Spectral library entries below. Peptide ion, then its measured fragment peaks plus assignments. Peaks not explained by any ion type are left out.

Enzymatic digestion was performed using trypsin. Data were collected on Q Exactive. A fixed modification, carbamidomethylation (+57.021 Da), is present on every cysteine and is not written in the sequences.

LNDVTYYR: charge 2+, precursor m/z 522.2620
112.086,5 immonium R-NH3
136.075,47 immonium Y
158.092,12 y(1)-NH3
173.128,10 internal VT-CO
175.119,56 y(1)
183.112,44 internal VT-H2O
200.139,7 a(2)
201.122,7 internal VT
211.107,22 b(2)-NH3
228.134,21 b(2)
230.077,20 internal ND
237.122,8 internal TY-CO
265.117,7 internal TY
321.156,30 y(2)-NH3
326.134,10 b(3)-NH3
338.181,9 y(2)
343.161,17 b(3)
484.216,8 y(3)-NH3
501.241,32 y(3)
585.260,5 y(4)-NH3
602.292,100 y(4)
701.362,58 y(5)
816.383,73 y(6)
930.434,65 y(7)
Confidence in the match: 0.99

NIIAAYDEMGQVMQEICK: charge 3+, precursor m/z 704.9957
147.112,10 y(1)
157.134,5 internal IA-CO
185.129,11 internal IA
186.088,13 internal GQ
200.140,100 a(2)
228.135,47 b(2)
245.077,10 internal DE
256.166,7 internal IAA
258.109,8 internal QE
260.107,10 internal MQ
261.091,4 internal EM
274.122,4 internal IC
279.098,12 internal YD
285.156,4 internal GQV
289.134,5 y(2)-H2O
290.117,4 y(2)-NH3
307.144,53 y(2)
317.128,6 internal MGQ
341.219,26 b(3)
350.135,7 internal AYD
353.183,4 internal QEI-H2O
359.176,4 internal QVM
371.193,4 internal QEI
376.119,4 internal DEM
389.150,17 internal MQE
408.141,9 internal YDE
412.256,12 b(4)
420.228,24 y(3)
421.173,5 internal AAYD
483.294,11 b(5)
488.218,6 internal VMQE
502.235,4 internal MQEI
531.260,6 y(4)-H2O
549.271,27 y(4)
646.358,5 b(6)
659.322,6 y(5)-H2O
660.307,17 y(5)-NH3
677.330,29 y(5)
808.370,100 y(6)
890.427,10 b(8)
907.440,52 y(7)
1017.487,5 y(8)-H2O
1018.465,11 y(8)-NH3
1035.494,8 y(8)
1075.498,12 y(9)-NH3
1092.519,55 y(9)
1223.562,16 y(10)
1467.635,5 y(12)
Confidence in the match: 0.99